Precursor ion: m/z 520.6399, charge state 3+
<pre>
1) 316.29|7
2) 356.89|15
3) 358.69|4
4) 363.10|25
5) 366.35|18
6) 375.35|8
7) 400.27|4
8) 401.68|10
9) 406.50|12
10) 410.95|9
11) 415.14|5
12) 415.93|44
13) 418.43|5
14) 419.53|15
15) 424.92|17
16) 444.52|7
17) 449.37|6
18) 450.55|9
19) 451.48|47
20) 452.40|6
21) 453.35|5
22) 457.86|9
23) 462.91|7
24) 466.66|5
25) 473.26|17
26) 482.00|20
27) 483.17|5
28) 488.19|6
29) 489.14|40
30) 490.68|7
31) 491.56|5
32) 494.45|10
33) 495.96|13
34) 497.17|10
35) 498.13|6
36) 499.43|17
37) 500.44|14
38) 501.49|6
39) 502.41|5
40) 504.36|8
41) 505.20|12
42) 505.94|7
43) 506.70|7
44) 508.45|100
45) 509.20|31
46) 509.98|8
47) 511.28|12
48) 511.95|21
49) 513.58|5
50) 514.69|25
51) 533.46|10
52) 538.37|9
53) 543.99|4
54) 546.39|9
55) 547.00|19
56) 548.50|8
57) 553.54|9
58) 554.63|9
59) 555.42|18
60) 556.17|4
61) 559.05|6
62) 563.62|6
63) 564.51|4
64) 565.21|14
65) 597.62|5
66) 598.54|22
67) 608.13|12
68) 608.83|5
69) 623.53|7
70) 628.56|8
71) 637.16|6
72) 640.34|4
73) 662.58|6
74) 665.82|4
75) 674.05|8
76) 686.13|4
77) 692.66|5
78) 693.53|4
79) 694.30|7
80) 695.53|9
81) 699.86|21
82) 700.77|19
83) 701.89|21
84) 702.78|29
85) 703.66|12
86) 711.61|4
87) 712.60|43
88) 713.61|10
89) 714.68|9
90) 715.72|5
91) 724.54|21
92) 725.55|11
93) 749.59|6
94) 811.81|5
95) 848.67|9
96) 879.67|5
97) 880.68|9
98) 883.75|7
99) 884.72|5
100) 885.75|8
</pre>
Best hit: DK[+304.2071]NSVNFK[+304.2071] (probable, 95%)
Modifications: a TMTpro tag on K2 and a TMTpro tag on K8; Molecular formula: C57[13C]14H116N14[15N]4O20; Precursor mass error: +0.9 ppm; Cleavages seen: 6 of 7; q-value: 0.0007; Observed mass: 1558.898 Da; Order not fixed by the main ion series: D1-K2
Fragment assignments:
ion	m/z
y4++	406.50
b5-H2O++	415.93
b5++	424.92
y1	451.48
y1 isotope	452.40
b6++	482.00
b2	548.50
b7++	555.42
y2	598.54
b3	662.58
y3-NH3	695.53
y3	712.60
y3 isotope	713.61
b4	749.59
b5	848.67

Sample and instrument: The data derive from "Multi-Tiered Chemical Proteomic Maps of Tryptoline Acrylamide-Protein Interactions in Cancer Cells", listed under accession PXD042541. Species of origin: Homo sapiens. Human cancer cells treated with alkynylated stereoprobes; labelled proteins enriched and analysed by multiplexed chemoproteomic LC-MS/MS on Orbitrap Fusion/Eclipse. The sample: strain: Ramos; material: cells. Cleaved with trypsin. The method of fragmentation was CID. Expect fragment mass errors of up to 0.5 m/z.